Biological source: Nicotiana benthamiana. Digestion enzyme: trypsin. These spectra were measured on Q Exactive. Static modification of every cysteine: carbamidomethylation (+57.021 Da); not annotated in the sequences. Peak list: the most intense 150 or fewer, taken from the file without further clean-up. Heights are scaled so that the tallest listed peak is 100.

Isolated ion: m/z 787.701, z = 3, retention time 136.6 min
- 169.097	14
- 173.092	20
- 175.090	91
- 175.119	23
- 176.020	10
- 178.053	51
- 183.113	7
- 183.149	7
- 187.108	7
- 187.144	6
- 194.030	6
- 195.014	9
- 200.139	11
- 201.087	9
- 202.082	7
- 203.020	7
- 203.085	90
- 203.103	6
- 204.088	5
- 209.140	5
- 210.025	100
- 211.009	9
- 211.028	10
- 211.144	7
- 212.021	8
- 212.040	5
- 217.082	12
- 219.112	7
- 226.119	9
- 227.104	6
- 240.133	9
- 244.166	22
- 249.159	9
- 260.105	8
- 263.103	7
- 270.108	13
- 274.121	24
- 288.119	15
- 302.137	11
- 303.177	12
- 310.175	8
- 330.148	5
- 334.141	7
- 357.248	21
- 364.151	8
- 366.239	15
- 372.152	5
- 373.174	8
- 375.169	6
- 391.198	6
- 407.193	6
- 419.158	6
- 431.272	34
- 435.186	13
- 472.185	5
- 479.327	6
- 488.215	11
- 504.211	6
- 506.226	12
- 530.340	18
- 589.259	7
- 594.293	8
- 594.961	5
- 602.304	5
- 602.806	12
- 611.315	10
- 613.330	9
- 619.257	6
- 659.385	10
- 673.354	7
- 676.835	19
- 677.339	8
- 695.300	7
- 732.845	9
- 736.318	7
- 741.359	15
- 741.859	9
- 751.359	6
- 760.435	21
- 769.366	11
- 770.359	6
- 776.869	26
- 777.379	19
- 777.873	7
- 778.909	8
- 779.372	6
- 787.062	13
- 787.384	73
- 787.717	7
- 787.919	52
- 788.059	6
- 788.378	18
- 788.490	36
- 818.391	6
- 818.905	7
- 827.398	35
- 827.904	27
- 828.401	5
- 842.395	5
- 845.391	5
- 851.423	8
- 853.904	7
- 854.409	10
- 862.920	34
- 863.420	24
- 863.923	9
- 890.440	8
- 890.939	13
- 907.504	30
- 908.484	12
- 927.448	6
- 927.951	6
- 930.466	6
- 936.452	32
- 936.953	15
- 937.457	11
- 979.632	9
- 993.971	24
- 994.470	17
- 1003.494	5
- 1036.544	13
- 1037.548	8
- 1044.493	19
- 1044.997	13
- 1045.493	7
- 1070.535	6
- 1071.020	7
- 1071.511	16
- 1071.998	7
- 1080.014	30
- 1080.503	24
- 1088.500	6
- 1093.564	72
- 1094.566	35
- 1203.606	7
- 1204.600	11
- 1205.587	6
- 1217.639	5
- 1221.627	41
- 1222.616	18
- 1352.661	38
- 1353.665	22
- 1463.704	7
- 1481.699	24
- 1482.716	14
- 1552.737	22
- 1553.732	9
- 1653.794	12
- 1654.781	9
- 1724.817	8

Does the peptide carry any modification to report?
No, nothing to report.

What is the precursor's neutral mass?
2360.081 Da, which is the difference m/z − 1.00728 multiplied by 3.

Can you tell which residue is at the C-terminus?
R (arginine).

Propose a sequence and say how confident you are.
AMATDFATAEMQGEFTEVKQR
Conf.: very strong, 99%
Other contenders: n/a

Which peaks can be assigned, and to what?
| m/z | ion |
|---|---|
| 175.090 | a2 |
| 203.085 | b2 |
| 1093.564 | y9 |
| 1221.627 | y10 |
| 1352.661 | y11 |
| 1094.566 | y9 isotope |
| 827.398 | y14++ |
| 862.920 | y15++ |
| 431.272 | y3 |
| 936.452 | y16++ |
| 1080.014 | y19++ |
| 907.504 | y7 |
| 827.904 | y14++ isotope |
| 776.869 | y13++ |
| 863.420 | y15++ isotope |
| 1481.699 | y12 |
| 274.121 | b3 |
| 993.971 | y17++ |
| 175.119 | y1 |
| 1552.737 | y13 |
| 1353.665 | y11 isotope |
| 760.435 | y6 |
| 173.092 | internal-AT |
| 676.835 | y11++ |
| 1044.493 | y18++ |
| 530.340 | y4 |
| 994.470 | y17++ isotope |
| 1071.511 | y19-NH3++ |
| 936.953 | y16++ isotope |
| 741.359 | y12++ |
| 288.119 | internal-ATD |
| 1044.997 | y18++ isotope |
| 1036.544 | y8 |
| 435.186 | internal-ATDF |
| 270.108 | internal-ATD-H2O |
| 602.806 | y10-NH3++ |
| 1653.794 | y14 |
| 303.177 | y2 |
| 217.082 | internal-TD |
| 937.457 | y16++ 2nd isotope |
| 1204.600 | y10-NH3 |
| 302.137 | internal-TAE |
| 854.409 | y15-NH3++ |
| 659.385 | y5 |
| 611.315 | y10++ |
| 741.859 | y12++ isotope |
| 1553.732 | y13 isotope |
| 201.087 | internal-AE |
| 732.845 | y12-NH3++ |
| 863.923 | y15++ 2nd isotope |
| 260.105 | internal-MQ |
| 677.339 | y11++ isotope |
| 364.151 | internal-TDF |
| 1724.817 | y15 |
| 373.174 | internal-ATAE |
| 1037.548 | y8 isotope |
| 1463.704 | y12-H2O |
| 1045.493 | y18++ 2nd isotope |
| 263.103 | internal-DF |
| 853.904 | y15-H2O++ |
| 219.112 | internal-FA |
| 334.141 | internal-DFA |
| 1203.606 | y10-H2O |
| 927.448 | y16-H2O++ |
| 419.158 | internal-MATD |
| 927.951 | y16-H2O++ isotope |
| 818.391 | y14-H2O++ |
| 391.198 | internal-FATA |
| 619.257 | b6-H2O |
| 375.169 | b4 |
| 204.088 | b2 isotope |
| 828.401 | y14++ 2nd isotope |
| 472.185 | b5-H2O |
| 602.304 | y10-H2O++ |

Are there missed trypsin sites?
n = 1; after K19.

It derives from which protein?
DNA-binding protein SMUBP-2 (LOC104222404, A0A1U7WBA4, Nicotiana sylvestris), residues 152 to 172 (not unique: other genes encoding it, 1).

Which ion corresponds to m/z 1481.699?
m/z: 1481.699 | Ion: y12 | Description: the last 12 residues (EMQGEFTEVKQR), charge 1+